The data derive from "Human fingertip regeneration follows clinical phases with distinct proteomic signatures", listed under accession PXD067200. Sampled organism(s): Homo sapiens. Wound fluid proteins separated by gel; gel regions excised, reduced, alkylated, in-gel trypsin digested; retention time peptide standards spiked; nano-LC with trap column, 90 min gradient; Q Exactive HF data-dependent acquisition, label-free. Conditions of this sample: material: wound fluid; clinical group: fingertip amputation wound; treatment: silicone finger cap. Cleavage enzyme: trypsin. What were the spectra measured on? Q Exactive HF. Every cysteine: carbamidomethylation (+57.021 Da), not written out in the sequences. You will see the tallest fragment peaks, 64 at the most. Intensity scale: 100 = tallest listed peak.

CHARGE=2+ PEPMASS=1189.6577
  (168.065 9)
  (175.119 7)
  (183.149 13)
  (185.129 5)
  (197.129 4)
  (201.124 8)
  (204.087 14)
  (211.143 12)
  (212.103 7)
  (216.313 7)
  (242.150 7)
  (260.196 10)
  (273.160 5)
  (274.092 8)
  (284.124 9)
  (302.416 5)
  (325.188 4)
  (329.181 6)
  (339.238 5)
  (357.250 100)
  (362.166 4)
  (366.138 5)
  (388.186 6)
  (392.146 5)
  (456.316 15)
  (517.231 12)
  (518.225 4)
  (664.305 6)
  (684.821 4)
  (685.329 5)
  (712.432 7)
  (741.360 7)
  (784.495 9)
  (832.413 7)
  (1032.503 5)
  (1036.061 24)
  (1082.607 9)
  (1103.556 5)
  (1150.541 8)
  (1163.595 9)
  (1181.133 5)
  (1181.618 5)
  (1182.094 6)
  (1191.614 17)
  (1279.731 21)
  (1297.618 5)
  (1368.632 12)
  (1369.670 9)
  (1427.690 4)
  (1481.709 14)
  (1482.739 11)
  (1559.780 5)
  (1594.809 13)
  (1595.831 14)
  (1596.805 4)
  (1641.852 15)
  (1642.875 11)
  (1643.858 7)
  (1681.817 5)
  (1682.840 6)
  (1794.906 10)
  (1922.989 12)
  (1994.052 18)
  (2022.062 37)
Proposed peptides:
1. VDFTLSSERDFALLSLQVPLK: firm
Modifications: none
Chemical formula: C109H176N26O33
Monoisotopic mass: 2377.2893 Da
Precursor mass error: +4.8 ppm
Share of listed intensity explained: 56%
Precursor neutral mass: 2377.301 Da
Residues the ladder does not order: V1-D2, T4-D10, L20-K21
Matched peaks: 260.20 is y2, 357.25 is y3, 456.32 is y4, 784.50 is y7, 1082.61 is y19²⁺, 362.17 is b3, 1150.54 is b10, 1297.62 is b11, 1368.63 is b12, 684.82 is b12²⁺, 1481.71 is b13, 741.36 is b13²⁺, 1594.81 is b14, 1681.82 is b15, 1794.91 is b16, 1922.99 is b17, 2022.06 is b18, 339.24 is y3-H2O, 832.41 is b15-H2O²⁺, 1994.05 is a18, 1181.13 is parent-NH3²⁺, 183.15 is internal PL-CO, 185.13 is internal AL, 197.13 is internal VP, 201.12 is internal LS, 211.14 is internal PL, 242.15 is internal LQ, 325.19 is internal QVP, 329.18 is internal SLQ, 685.33 is b12²⁺ 13C